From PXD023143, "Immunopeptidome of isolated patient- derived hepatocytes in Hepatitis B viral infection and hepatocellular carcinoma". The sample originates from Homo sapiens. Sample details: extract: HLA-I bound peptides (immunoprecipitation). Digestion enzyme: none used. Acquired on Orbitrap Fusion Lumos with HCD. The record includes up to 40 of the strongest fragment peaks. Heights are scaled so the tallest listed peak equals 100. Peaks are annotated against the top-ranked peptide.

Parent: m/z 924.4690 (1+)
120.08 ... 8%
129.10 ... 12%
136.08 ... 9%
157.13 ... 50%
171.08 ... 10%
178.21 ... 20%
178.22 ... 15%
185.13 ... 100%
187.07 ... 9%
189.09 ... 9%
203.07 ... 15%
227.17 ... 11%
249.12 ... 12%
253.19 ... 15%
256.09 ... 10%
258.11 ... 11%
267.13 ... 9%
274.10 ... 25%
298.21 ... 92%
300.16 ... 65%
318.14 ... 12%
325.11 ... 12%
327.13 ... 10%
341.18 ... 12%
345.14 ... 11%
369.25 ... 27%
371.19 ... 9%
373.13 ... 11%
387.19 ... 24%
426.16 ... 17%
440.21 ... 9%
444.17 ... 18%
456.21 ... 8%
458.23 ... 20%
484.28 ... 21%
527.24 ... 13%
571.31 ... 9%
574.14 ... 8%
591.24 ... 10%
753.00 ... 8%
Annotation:
| m/z | ion |
|---|---|
| 267.13 | y2 +TF |
| 185.13 | b2 +AI |
| 298.21 | b3 +I |
| 369.25 | b4 +A |
| 484.28 | b5 +D |
| 571.31 | b6 +S |
| 249.12 | y2-18 |
| 157.13 | a2 |
| 171.08 | internal-ST-18 |
| 187.07 | internal-AD |
| 189.09 | internal-ST |
| 203.07 | internal-DS |
| 227.17 | internal-II |
| 256.09 | internal-ADS-18 |
| 274.10 | internal-ADS |
| 300.16 | internal-IAD |
| 387.19 | internal-IADS |
| 120.08 | immonium F |
Possible peptides:
  AIIADSSTF, 99%
Chemical formula: C41H65N9O15 | Calculated monoisotopic mass: 923.4600 Da | Mass error: +1.9 ppm | Intensity explained: 65% | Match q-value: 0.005 | Taxon: Homo sapiens | Residues the ladder does not order: A1-I2, T8-F9